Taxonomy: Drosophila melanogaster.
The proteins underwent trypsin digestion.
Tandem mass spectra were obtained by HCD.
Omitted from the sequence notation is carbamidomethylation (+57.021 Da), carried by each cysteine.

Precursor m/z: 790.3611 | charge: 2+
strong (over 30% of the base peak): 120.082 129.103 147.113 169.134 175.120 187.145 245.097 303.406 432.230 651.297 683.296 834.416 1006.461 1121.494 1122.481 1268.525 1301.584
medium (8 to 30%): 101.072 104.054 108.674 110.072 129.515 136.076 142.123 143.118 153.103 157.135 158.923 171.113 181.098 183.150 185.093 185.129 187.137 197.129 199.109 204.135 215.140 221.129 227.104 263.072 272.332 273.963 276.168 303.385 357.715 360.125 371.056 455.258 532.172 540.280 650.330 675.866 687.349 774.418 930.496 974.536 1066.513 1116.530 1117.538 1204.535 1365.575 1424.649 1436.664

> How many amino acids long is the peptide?
Residue count: 13.

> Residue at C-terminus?
Arginine [R].

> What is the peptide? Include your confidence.
TIPM(+15.99)DGDFFTYTR
Assignment confidence: almost certain
Other candidates: n/a

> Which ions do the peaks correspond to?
[(104.054, "imm. M"), (120.082, "imm. F"), (136.076, "imm. Y"), (175.120, "y1"), (187.145, "a2"), (197.129, "b2-H2O"), (215.140, "b2"), (245.097, "int PM(+15.99)"), (263.072, "int M(+15.99)D"), (276.168, "y2"), (360.125, "int PM(+15.99)D"), (532.172, "int PM(+15.99)DGD"), (540.280, "y4"), (651.297, "y11-CH4SO++"), (683.296, "y11++"), (687.349, "y5"), (834.416, "y6"), (1006.461, "y8"), (1121.494, "y9"), (1204.535, "y10-CH4SO"), (1268.525, "y10"), (1301.584, "y11-CH4SO"), (1365.575, "y11")]

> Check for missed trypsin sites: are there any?
No.

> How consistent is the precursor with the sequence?
Expected m/z 790.3585; deviation +3.3 ppm.

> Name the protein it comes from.
aldehyde dehydrogenase (NAD(+)) (Q4QPQ0), residues 206 to 218 (shared; other genes: 2).